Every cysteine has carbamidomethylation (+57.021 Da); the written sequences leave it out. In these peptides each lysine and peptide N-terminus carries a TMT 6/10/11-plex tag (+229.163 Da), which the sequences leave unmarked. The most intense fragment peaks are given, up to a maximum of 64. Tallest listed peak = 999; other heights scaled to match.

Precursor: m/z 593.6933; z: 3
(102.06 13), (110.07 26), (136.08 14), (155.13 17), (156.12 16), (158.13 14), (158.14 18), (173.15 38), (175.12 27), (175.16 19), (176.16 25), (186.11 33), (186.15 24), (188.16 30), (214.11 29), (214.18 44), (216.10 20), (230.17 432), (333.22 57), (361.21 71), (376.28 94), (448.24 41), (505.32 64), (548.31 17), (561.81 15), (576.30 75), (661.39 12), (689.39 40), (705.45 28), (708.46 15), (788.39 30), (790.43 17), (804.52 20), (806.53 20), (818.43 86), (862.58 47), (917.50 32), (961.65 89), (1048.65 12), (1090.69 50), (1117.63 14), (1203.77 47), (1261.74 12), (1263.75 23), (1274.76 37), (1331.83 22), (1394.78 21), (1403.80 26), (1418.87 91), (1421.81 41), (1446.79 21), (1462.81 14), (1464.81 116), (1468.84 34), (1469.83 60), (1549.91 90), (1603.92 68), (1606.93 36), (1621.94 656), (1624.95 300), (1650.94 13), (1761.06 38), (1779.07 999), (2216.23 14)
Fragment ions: y1 376.28 | y2 505.32 | y3 862.58 | y4 961.65 | y5 1090.69 | y6 1203.77 | y7 1331.83 | y8 1418.87 | b1 361.21 | b2 448.24 | b3 576.30 | b4 689.39 | b5 818.43 | b6 917.50 | b7 1274.76 | b8 1403.80 | a1 333.22 | a3 548.31 | a4 661.39 | a5 790.43 | prec 1779.07 | imm(E) 102.06 | whole tag 230.17
Assignment: MSQLEVKEK
Reliability: 99%
Competing matches: none
Mods: only the fixed ones | Calculated mass: 1778.0580 Da | Precursor mass error: +0.0 ppm | Backbone bonds with an ion: 8 of 8 | Source protein: Desmoplakin (DSP, P15924) | Precursor neutral mass: 1778.058 Da

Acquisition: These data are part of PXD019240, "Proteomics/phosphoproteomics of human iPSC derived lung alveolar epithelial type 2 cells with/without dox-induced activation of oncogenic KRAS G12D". This sample is of Homo sapiens origin. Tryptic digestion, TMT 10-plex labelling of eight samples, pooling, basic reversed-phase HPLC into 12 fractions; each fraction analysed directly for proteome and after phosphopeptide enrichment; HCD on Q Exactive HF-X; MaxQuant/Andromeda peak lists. The sample: strain: iPSC line with NKX2-1 GFP and SFTPC tdTomato reporters; material: iPSC-derived alveolar epithelial type 2 cells; genotype: doxycycline-inducible KRAS G12D in AAVS1; extract: whole proteome; tmt mix: doxycycline vs vehicle. Proteins were subjected to digestion with trypsin. MS/MS acquired on Q Exactive HF-X. Fragment peaks have been charge-reduced to 1+ wherever their charge could be determined.